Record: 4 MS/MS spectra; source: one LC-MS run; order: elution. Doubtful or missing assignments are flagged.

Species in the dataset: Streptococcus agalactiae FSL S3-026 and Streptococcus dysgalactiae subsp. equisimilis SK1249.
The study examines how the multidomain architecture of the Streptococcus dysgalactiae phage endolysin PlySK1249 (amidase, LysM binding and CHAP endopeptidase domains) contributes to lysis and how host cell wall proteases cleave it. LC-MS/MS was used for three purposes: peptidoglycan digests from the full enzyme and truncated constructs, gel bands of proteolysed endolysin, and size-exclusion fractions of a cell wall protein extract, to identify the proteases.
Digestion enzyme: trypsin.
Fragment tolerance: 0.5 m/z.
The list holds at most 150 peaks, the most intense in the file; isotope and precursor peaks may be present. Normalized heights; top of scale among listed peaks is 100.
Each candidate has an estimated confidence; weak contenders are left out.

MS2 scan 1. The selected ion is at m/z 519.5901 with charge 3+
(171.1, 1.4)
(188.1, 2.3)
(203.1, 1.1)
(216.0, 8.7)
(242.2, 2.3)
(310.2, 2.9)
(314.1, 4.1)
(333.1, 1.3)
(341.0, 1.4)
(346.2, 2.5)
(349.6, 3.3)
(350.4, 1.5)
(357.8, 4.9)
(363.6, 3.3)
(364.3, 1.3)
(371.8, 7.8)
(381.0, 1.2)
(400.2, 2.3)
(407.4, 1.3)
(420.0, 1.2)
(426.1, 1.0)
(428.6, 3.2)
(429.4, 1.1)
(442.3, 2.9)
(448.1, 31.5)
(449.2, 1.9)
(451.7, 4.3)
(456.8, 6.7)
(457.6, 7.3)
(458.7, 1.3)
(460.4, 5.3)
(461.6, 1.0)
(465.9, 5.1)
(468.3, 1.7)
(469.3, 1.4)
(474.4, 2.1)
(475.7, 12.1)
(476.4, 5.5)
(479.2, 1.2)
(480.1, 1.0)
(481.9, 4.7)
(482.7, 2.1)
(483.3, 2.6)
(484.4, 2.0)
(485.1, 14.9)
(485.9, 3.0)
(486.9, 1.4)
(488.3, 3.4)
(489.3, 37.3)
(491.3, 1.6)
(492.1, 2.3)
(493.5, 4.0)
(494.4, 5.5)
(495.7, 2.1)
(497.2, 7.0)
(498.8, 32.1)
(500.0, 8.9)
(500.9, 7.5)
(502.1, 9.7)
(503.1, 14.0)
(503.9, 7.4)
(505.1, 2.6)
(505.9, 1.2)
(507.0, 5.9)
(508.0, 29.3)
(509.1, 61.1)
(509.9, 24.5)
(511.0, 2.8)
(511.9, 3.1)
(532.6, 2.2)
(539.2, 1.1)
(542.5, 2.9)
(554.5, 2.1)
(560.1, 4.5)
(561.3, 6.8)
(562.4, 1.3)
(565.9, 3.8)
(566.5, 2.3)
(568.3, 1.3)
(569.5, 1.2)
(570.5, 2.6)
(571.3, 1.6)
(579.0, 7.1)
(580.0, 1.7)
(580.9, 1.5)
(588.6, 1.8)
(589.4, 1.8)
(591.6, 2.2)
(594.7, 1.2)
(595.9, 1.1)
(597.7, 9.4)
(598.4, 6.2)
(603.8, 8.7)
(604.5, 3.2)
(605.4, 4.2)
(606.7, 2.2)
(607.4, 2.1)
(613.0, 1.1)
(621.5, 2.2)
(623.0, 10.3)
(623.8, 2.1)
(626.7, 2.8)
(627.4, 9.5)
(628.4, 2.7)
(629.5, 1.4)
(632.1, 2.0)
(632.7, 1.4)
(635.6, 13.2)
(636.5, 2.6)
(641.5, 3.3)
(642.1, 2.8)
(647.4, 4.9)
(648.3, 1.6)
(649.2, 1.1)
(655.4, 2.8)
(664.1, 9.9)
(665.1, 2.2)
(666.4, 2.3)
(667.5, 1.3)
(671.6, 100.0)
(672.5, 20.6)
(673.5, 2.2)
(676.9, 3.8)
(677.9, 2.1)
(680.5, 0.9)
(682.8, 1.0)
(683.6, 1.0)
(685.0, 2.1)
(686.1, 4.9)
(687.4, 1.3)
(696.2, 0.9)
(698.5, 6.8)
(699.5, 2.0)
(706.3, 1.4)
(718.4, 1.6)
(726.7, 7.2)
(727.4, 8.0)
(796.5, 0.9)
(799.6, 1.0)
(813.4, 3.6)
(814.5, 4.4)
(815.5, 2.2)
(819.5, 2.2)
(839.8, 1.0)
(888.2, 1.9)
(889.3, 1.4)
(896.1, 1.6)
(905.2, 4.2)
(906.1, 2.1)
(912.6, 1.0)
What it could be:
#1 NTPNVTGFVGSHGNR [confident, 99%]
Modified residues: none | Cleavages seen: 4 of 14
Marked peaks:
- b2, 216.0
- y3, 346.2
- y13^3+, 448.1
- y4, 483.3
- y12^2+, 623.0
- y6 or b6, 627.4
- y13^2+, 671.6

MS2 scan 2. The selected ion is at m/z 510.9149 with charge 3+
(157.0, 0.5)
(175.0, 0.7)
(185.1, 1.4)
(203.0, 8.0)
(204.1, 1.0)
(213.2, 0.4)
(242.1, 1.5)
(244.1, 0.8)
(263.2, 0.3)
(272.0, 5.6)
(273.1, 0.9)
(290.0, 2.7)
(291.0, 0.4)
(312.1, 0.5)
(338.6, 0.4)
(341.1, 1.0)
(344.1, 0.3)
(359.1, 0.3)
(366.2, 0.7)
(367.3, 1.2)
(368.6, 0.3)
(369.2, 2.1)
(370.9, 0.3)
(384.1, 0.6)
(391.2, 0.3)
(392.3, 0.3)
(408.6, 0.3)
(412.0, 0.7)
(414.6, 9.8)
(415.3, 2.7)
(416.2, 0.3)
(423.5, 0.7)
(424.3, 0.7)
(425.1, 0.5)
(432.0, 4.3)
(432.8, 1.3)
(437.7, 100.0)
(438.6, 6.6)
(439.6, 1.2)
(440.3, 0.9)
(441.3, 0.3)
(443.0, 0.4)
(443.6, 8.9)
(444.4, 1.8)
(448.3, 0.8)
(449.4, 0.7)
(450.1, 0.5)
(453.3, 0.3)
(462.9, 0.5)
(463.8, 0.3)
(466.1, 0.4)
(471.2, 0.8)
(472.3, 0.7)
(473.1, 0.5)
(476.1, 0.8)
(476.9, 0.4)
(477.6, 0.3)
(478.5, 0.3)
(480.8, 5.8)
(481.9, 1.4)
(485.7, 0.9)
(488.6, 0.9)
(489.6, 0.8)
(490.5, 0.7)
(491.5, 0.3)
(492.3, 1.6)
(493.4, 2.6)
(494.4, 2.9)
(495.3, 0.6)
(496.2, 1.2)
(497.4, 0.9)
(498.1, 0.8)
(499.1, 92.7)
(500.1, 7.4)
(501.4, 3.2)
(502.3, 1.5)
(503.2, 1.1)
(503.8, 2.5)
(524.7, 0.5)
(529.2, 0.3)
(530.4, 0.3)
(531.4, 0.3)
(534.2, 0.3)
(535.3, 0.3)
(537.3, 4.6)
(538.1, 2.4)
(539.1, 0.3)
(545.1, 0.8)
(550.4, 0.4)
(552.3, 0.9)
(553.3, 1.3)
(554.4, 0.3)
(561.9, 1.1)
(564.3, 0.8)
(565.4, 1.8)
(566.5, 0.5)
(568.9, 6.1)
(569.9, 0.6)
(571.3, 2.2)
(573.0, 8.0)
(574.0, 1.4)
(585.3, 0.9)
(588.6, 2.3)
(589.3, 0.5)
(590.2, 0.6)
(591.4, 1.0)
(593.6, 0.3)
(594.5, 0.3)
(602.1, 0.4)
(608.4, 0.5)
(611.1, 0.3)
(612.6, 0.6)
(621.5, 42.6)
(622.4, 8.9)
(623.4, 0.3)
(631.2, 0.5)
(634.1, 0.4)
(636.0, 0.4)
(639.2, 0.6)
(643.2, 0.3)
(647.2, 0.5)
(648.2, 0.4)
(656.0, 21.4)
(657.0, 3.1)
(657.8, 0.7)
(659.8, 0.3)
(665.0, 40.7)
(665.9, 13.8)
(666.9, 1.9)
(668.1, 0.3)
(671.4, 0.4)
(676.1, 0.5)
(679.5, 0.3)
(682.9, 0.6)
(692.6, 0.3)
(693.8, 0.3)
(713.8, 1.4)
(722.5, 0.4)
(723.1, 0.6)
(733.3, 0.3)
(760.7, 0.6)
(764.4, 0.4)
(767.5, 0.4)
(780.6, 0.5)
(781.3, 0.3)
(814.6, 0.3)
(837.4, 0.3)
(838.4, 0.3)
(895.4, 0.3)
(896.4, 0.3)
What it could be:
#1 SDSPALNIGYNSHR [fairly confident, 90%]
Modified residues: none | Cleavages seen: 5 of 13
Marked peaks:
- b2, 203.0
- b3-H2O, 272.0
- b3, 290.0
- b4-H2O, 369.2
- y11^3+ or y7-H2O^2+, 414.6
- y12-H2O^3+, 437.7
- y12^3+, 443.6
- y8^2+, 480.8
- y9^2+, 537.3
- b6, 571.3
- y10^2+, 573.0
- y11^2+, 621.5
- y12-H2O^2+, 656.0
- y12^2+, 665.0

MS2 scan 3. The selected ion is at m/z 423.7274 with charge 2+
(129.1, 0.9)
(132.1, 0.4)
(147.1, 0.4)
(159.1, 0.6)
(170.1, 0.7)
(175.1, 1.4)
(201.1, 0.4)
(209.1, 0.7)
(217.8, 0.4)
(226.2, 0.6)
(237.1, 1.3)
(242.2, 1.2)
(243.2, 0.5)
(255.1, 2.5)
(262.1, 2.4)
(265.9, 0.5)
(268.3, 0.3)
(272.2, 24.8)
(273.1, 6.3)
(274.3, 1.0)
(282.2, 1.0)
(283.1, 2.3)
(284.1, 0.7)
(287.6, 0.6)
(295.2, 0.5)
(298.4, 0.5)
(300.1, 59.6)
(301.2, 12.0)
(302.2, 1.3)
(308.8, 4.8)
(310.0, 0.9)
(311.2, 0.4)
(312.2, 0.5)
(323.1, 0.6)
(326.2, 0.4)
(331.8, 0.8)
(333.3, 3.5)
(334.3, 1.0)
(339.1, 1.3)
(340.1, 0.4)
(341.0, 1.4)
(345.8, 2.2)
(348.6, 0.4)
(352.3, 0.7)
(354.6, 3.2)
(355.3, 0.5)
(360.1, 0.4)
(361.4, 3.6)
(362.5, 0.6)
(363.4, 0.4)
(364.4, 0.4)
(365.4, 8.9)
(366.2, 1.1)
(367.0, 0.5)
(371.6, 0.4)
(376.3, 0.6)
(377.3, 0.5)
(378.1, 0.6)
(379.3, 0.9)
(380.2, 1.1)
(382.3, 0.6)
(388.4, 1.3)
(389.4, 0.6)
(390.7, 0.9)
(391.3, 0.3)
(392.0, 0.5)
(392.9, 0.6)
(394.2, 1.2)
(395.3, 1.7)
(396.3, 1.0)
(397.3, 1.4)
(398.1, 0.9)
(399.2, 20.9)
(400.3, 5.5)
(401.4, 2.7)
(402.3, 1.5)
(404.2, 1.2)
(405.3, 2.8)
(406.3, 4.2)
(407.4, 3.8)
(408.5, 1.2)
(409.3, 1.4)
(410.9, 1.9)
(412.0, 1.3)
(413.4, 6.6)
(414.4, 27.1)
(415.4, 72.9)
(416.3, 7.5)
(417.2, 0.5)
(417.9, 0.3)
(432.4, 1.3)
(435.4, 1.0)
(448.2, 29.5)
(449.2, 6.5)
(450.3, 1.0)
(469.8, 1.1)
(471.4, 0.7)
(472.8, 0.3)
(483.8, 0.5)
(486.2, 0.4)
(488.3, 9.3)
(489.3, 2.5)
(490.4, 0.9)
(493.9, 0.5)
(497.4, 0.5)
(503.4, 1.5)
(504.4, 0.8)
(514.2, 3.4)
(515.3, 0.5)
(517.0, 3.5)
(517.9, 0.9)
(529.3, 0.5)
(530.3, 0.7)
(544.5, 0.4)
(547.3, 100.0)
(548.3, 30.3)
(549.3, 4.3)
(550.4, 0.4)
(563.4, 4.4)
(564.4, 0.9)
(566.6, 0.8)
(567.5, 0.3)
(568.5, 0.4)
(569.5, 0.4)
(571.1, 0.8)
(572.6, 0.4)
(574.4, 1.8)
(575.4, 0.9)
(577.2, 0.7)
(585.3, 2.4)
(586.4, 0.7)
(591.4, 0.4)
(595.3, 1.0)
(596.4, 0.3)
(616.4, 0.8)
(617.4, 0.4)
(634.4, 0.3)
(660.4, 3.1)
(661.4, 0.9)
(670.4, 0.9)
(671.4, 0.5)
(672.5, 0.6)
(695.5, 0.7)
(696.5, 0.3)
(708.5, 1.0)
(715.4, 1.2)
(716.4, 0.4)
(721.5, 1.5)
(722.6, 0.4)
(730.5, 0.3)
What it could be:
#1 EGIVDWK [tentative, 55%]
Marked peaks:
- a3, 272.2
- b3, 300.1
- y2, 333.3
- b4, 399.2
- b4 isotope, 400.3
- p-H2O^2+, 414.4
- y3, 448.2
- y3 isotope, 449.2
- b5, 514.2
- b5 isotope, 515.3
- y4, 547.3
- y4 isotope, 548.3
- y5, 660.4
- y5 isotope, 661.4

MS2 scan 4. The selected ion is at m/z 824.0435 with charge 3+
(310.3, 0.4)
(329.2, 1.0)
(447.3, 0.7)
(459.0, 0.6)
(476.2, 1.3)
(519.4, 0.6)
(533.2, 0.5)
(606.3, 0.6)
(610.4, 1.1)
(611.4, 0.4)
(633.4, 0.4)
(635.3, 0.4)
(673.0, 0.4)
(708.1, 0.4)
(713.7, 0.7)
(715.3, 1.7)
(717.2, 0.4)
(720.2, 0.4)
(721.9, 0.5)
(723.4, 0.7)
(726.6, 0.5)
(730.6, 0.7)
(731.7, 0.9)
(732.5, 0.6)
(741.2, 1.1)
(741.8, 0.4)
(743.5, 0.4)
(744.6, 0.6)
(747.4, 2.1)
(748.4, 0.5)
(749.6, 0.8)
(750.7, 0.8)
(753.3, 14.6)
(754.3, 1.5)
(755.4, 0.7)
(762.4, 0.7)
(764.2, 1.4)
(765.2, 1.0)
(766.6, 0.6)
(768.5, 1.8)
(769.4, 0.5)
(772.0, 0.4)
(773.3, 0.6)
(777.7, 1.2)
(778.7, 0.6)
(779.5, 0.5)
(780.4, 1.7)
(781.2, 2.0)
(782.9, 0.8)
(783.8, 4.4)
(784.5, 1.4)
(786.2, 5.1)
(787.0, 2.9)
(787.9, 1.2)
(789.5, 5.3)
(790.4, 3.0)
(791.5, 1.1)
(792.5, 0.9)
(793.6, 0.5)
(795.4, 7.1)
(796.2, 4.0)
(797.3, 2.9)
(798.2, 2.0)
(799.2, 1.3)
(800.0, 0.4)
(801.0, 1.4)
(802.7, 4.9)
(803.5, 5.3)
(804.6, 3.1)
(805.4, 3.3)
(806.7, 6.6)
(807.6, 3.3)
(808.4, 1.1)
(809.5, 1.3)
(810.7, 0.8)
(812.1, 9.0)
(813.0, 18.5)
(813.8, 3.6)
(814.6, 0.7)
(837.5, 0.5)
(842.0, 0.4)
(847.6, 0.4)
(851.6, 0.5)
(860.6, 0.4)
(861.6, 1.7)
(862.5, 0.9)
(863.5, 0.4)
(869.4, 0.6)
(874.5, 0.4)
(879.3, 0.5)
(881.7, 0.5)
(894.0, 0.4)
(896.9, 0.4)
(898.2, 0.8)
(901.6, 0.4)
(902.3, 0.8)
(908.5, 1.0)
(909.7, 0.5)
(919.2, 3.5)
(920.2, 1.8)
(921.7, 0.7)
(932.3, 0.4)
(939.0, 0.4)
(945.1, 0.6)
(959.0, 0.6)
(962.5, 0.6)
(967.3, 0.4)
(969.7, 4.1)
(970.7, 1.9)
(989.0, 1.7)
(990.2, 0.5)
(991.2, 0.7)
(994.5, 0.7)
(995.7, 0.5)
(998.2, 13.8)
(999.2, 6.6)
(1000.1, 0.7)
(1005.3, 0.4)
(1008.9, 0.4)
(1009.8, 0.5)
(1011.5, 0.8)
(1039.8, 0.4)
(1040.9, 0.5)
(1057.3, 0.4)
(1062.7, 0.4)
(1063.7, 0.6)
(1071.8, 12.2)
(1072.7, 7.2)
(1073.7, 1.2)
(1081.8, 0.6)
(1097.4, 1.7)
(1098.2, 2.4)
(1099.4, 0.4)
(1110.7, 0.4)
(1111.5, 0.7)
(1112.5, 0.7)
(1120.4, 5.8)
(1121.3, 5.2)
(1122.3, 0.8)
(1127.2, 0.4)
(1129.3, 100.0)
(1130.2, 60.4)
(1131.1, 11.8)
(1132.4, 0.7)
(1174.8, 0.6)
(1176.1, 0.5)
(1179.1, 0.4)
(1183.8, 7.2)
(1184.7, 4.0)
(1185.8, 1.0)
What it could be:
#1 NVDM(ox)GTDVYFTTTTGQIYHYK [fairly confident, 90%]
Modified residues: oxidation on M4 | Cleavages seen: 7 of 20
Marked peaks:
- y19^3+, 753.3
- y20^3+, 786.2
- y13^2+, 812.1
- y15^2+, 919.2
- y16^2+, 969.7
- y17^2+, 998.2
- y18^2+, 1071.8
- y19^2+, 1129.3